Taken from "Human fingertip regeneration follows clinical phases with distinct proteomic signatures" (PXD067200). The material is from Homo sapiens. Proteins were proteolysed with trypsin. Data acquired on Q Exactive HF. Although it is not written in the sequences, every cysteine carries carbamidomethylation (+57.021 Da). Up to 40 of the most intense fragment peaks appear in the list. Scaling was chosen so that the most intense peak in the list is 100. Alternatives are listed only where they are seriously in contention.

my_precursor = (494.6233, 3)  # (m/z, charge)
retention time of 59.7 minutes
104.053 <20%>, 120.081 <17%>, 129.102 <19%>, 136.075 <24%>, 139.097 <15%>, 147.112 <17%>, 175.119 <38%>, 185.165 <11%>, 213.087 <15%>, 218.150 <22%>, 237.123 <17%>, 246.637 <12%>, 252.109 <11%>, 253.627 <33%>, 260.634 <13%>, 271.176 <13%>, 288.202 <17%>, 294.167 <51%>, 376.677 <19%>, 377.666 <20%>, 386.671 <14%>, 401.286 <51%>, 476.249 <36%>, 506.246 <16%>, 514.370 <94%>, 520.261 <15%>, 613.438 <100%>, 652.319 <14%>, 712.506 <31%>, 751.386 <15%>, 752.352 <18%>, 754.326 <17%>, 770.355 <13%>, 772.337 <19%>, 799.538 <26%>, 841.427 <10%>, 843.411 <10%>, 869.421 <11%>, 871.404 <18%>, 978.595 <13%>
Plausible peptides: unknown